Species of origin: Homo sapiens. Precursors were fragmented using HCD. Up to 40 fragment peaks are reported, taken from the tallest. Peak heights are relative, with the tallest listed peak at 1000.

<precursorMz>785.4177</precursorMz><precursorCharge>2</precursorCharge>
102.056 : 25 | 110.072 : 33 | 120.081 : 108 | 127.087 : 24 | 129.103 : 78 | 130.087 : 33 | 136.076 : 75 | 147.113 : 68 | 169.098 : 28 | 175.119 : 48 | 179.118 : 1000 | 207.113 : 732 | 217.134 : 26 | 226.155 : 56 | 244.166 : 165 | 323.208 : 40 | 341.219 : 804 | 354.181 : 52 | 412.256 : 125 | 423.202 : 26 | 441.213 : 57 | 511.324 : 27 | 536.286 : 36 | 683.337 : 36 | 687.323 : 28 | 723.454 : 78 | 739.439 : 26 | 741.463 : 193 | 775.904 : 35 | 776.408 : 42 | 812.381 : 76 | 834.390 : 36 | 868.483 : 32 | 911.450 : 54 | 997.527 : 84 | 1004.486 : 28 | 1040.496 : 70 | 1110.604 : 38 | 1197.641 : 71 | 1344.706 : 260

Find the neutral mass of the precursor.
Multiplying (m/z − 1.00728) by 2 gives a neutral mass of 1568.821 Da.

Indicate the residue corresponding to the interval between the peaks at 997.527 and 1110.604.
With a residue mass of 113.084, leucine or isoleucine (L/I) matches the gap of 113.077.

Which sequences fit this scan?
GAPFSIEEVEVAPPK
Probability correct: 90%
Other candidates: n/a

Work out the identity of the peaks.
341.219: y3 | 1344.706: y12 | 244.166: y2 | 412.256: y4 | 120.081: imm. F | 997.527: y9 | 129.103: y1-H2O | 1197.641: y11 | 147.113: y1 | 226.155: y2-H2O | 776.408: p-H2O^2 | 323.208: y3-H2O | 1110.604: y10 | 130.087: y1-NH3 | 868.483: y8 | 511.324: y5 | 739.439: y7 | 102.056: imm. E

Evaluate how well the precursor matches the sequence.
The calculated m/z comes out at 785.4116, for an error of +7.8 ppm.